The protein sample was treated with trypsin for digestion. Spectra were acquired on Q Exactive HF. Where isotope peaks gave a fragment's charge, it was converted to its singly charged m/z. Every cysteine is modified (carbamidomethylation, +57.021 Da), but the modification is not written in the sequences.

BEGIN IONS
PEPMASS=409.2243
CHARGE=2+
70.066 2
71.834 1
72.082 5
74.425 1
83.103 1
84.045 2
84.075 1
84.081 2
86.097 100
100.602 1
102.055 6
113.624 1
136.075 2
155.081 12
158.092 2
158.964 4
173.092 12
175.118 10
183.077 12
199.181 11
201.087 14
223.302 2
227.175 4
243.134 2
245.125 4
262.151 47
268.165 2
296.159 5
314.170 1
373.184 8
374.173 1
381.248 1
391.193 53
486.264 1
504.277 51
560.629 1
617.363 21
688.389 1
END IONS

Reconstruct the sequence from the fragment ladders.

Precursor neutral mass is 816.434 Da (m/z 409.2243, charge state 2+).

Series: y; read from: C-terminus; start: water plus a proton (19.018):
y1 175.118: +156.100 = R
y2 262.151: +87.033 = S
y3 391.193: +129.042 = E
y4 504.277: +113.084 = L/I
y5 617.363: +113.086 = L/I
y6 688.389: +71.026 = A
Difference between MH+ and the last y ion: 129.05 = E

Here is the b series, read from the N-terminus and starting from a proton (1.007):
b2 201.087: +200.080 = a gap (could be A + E, in either order)
b3 314.170: +113.083 = L/I

It matches EALLESR, which is 816.434 Da by calculation. The masses do not tell L from I, so that choice is not read from the ladders.

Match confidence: 99%
Peak annotations:
84.05	immonium E-H2O
86.10	immonium L/I
102.06	a1
158.09	y1-NH3
173.09	a2
175.12	y1
183.08	b2-H2O
199.18	internal-LL-CO
201.09	b2
227.18	internal-LL
243.13	internal-LE
245.13	y2-NH3
262.15	y2
296.16	b3-H2O
314.17	b3
373.18	y3-H2O
391.19	y3
486.26	y4-H2O
504.28	y4
617.36	y5
688.39	y6